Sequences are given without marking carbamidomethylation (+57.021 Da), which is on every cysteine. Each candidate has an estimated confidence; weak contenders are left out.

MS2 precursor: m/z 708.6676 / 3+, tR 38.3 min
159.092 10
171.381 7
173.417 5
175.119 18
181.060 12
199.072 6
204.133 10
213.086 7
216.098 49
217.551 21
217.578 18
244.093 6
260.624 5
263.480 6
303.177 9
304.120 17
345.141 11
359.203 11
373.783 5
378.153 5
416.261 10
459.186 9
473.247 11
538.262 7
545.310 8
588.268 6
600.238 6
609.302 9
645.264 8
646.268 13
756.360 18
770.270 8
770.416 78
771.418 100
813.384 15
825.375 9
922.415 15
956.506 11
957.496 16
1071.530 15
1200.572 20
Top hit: KIEYYLEEDQGPADNPSR - 0.90
Mods: none
Calculated mass: 2122.9807 Da
Mass error: +0.1 ppm
Intensity explained: 12%
Cleavages seen: 6 of 17
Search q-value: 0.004
Taxon: Bos taurus
Neutral mass: 2122.981 Da
Annotated peaks:
| m/z | ion |
|---|---|
| 756.36 | y7 |
| 175.12 | y1 |
| 813.38 | y8 |
| 473.25 | y4 |
| 359.20 | y3 |
| 588.27 | y5 |
Looks chimeric with: SQENWPQELQR/2 at m/z 707.84, with b2 216.10, y2 303.18, b3 345.14, y3 416.26, b4 459.19, b5 645.26, y6 770.42

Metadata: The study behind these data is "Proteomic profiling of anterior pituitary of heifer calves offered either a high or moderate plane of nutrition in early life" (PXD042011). The biological material was derived from Bos taurus. Sample details: material: anterior pituitary; time: 21 weeks of age. Digestion was done with trypsin. Instrument: Q Exactive HF, HCD.